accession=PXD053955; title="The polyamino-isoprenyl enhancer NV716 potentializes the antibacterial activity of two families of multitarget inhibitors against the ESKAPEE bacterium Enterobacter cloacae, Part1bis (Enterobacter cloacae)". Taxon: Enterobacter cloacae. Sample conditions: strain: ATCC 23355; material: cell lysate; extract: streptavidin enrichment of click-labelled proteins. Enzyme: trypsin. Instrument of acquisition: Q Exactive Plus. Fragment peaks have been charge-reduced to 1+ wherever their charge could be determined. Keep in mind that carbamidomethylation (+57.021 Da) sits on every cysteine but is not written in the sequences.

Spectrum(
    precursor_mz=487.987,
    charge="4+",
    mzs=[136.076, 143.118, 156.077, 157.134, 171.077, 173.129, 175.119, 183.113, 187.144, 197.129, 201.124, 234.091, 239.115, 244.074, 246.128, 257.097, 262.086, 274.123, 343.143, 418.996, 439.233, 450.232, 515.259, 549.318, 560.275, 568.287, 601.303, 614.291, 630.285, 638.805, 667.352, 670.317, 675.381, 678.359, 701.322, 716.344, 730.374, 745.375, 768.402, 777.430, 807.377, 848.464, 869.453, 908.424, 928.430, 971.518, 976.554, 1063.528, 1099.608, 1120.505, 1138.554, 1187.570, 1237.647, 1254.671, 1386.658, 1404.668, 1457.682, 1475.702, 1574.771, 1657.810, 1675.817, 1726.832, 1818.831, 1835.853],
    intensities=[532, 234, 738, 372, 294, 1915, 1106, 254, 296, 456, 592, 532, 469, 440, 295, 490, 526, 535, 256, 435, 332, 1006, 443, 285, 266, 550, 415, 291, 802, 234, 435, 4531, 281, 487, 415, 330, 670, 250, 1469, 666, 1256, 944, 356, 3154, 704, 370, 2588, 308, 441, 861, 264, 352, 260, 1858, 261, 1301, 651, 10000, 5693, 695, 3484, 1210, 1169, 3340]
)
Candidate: LCTVAQRPDTHGYSTSR
How sure: 0.99
Modified residues: only the fixed ones; Bond coverage: 12 of 16; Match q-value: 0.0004; Measured neutral mass: 1947.919 Da; Residues whose order the peaks leave open: P8-D9, G12-Y13, S14-S16
Fragment ions: 136.08 (imm(Y)), 173.13 (int. TV-CO), 175.12 (y1+), 183.11 (int. TV-H2O), 201.12 (int. TV), 234.09 (int. CT-CO), 239.12 (int. TH), 244.07 (int. CT-H2O), 246.13 (a2+), 262.09 (int. CT), 274.12 (b2+), 450.23 (y4+), 638.81 (y11++), 670.32 (y6+), 807.38 (y7+), 908.42 (y8+), 1120.51 (y10+), 1386.66 (y12-H2O+), 1404.67 (y12+), 1457.68 (y13-H2O+), 1475.70 (y13+), 1574.77 (y14+), 1657.81 (y15-H2O+), 1675.82 (y15+), 1818.83 (y16-NH3+), 1835.85 (y16+)